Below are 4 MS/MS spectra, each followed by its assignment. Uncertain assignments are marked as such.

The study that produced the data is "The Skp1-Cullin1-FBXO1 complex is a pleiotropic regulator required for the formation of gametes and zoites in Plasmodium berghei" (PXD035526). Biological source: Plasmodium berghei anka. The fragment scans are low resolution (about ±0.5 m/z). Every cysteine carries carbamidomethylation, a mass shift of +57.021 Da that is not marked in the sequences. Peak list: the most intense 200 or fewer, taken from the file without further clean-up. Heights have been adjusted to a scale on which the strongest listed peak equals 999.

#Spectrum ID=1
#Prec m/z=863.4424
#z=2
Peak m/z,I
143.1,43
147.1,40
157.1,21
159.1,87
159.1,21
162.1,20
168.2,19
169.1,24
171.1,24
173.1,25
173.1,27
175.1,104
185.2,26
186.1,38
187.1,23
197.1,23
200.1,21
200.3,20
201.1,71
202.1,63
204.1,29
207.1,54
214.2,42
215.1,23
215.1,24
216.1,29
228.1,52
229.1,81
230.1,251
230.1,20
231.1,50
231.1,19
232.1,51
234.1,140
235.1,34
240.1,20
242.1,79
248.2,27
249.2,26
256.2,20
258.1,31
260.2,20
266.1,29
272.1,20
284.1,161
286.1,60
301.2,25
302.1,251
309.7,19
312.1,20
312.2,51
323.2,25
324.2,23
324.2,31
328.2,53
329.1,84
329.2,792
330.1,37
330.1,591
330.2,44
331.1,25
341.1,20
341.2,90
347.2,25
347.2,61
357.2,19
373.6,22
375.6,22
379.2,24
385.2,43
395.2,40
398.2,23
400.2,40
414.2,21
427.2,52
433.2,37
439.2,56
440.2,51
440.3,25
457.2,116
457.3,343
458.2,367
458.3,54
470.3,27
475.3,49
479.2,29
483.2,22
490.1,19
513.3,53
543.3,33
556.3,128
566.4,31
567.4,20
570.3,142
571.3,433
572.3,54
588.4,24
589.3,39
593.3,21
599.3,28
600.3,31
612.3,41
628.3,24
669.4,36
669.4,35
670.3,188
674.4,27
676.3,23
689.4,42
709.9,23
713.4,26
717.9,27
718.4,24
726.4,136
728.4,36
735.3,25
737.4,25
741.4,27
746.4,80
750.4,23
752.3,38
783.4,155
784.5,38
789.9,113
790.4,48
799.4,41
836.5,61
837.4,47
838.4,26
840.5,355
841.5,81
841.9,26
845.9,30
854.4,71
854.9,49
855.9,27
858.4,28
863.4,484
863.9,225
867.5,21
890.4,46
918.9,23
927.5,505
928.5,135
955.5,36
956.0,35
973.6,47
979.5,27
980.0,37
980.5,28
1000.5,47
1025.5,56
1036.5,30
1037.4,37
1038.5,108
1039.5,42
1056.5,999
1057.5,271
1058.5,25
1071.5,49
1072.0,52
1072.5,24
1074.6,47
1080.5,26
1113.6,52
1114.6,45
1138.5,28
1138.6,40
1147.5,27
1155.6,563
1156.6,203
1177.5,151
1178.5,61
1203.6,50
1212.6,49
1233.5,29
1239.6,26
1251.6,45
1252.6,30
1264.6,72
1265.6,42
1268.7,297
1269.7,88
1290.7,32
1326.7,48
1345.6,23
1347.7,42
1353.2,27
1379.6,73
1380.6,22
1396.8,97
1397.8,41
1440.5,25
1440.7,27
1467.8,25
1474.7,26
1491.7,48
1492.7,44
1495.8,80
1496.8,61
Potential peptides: {"EKLSLVIGQ[+0.9840]N[+0.9840]S[+79.9663]NTLK": "50%", "EKLSLVIGQ[+0.9840]N[+0.9840]SNT[+79.9663]LK": "25%", "KELSLVIGQ[+0.9840]N[+0.9840]S[+79.9663]NTLK": "10%", "something unlisted": "15%"}
Ions assigned (best match):
y1	147.1
a2	230.1
b2-H2O	240.1
y2-H2O	242.1
b2	258.1
y2	260.2
y4-H2O	457.3
b4	458.2
y4	475.3
a5	543.3
b5	571.3
b5 M+1	572.3
b6	670.3
b7	783.4
b7 M+1	784.5
y14-H2O++	789.9
b8	840.5
b8 M+1	841.5
y9	1056.5
y10-NH3	1138.5
y10	1155.6
y10 M+1	1156.6
b11-H2O	1233.5
y11	1268.7
y11 M+1	1269.7

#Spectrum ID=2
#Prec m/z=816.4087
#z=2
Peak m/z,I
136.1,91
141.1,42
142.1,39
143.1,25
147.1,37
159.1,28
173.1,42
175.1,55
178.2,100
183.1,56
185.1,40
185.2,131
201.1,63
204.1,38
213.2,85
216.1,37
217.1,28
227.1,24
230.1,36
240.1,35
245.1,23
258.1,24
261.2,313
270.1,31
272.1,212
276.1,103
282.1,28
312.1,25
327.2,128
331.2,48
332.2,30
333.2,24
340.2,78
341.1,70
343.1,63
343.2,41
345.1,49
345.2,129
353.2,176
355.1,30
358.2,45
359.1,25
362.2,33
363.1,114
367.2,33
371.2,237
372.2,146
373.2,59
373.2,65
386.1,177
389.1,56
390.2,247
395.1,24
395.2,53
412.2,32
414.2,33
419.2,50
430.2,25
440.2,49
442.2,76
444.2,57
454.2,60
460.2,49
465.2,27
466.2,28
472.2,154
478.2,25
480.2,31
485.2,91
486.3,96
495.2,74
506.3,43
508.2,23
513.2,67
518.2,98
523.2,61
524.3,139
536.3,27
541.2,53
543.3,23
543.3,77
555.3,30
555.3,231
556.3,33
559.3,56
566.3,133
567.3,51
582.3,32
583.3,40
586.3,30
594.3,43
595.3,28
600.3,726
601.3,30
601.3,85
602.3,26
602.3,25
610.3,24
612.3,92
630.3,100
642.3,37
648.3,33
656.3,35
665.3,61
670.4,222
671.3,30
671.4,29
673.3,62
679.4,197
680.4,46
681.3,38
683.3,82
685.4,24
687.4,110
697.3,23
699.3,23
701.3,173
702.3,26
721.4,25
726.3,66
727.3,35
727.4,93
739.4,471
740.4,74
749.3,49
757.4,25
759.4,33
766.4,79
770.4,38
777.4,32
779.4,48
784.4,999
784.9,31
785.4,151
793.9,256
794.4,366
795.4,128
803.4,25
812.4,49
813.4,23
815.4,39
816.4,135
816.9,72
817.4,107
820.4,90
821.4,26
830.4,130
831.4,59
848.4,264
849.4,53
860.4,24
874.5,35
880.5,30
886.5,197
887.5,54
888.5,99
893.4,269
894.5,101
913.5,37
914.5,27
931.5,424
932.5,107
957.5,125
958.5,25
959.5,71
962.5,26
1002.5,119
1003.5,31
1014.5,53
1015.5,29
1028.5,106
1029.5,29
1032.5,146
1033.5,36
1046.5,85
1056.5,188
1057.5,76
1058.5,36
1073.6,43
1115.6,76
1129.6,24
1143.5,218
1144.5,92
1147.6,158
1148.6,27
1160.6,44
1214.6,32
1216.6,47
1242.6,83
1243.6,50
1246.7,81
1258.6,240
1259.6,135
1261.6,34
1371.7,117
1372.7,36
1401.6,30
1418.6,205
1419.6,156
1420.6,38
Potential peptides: {"N[+0.9840]IY[+79.9663]KTFN[+0.9840]PVVINK": "70%", "N[+0.9840]IY[+79.9663]KTFNPVVIN[+0.9840]K": "20%", "N[+0.9840]IY[+79.9663]KTFPN[+0.9840]VVINK": "10%"}
Ions assigned (best match):
y1	147.1
a2	201.1
y2	261.2
a3	444.2
b3-H2O	454.2
b3	472.2
y5-NH3	555.3
y5-NH3 M+1	556.3
b4-H2O	582.3
b4-NH3	583.3
b4	600.3
b4 M+1	601.3
a5	673.3
b5-H2O	683.3
b5	701.3
y7	784.4
a6	820.4
b6-H2O	830.4
b6	848.4
b6 M+1	849.4
y8	931.5
y8 M+1	932.5
y9	1032.5
y9 M+1	1033.5
y10	1160.6
b10	1258.6
b10 M+1	1259.6
b11	1371.7
b11 M+1	1372.7

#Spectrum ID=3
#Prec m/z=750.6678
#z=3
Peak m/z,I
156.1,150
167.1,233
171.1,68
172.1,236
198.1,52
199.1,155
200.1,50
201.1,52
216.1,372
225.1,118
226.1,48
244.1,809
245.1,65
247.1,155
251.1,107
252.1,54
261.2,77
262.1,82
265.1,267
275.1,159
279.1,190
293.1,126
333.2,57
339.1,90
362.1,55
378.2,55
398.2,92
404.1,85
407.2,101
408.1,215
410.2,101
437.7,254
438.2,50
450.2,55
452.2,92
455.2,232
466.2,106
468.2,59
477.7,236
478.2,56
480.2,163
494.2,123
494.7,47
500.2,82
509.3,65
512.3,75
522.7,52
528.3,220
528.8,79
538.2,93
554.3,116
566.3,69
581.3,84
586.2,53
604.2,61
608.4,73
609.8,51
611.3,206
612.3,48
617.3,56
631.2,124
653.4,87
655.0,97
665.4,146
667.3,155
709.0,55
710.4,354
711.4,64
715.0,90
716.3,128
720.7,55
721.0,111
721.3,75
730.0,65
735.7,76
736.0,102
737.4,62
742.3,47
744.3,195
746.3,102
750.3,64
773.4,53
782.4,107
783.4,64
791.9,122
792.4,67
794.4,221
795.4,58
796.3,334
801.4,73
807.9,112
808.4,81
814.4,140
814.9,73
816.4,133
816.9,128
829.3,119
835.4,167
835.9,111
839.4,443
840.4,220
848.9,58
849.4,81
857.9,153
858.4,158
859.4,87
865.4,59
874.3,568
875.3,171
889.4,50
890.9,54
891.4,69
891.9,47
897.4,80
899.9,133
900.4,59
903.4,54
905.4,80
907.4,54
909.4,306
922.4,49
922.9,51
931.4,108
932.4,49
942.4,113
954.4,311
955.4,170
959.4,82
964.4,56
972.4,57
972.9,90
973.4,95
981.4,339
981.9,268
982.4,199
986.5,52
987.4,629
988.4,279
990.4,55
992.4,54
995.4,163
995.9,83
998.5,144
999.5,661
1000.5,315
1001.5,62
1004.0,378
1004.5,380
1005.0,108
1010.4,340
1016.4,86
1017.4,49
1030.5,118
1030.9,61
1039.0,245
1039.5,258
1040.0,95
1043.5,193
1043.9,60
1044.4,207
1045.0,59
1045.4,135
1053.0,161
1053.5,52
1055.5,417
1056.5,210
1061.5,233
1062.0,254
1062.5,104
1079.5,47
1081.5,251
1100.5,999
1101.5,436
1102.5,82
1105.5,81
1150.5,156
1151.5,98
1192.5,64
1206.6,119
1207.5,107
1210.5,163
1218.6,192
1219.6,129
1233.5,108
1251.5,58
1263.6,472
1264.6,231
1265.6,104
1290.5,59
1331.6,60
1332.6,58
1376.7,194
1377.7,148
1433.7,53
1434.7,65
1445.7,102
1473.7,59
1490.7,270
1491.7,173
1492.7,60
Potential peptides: {"LSRCY[+79.9663]NLYTVFEFSTNR": "95%"}
PTMs: phosphorylation on Y5 | Calculated mass: 2248.9977 Da
Ions assigned:
b2	201.1
b6++	437.7
b7++	494.2
y8++ or b4-NH3	500.2
b5-H2O	742.3
b6	874.3
b6 M+1	875.3
y7	900.4
a7	959.4
b15++	981.4
b7	987.4
b7 M+1	988.4
y8	999.5
y8 M+1	1000.5
y9	1100.5
y9 M+1	1101.5
b8	1150.5
b8 M+1	1151.5
b9-H2O	1233.5
b9	1251.5
y10	1263.6
y10 M+1	1264.6
y11	1376.7
y11 M+1	1377.7
y12	1490.7
y12 M+1	1491.7

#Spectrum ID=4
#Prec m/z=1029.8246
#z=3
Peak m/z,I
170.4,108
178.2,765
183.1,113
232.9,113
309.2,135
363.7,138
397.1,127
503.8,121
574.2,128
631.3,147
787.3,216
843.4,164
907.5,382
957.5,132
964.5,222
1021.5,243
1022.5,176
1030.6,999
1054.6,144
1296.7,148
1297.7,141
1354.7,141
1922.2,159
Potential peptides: not identified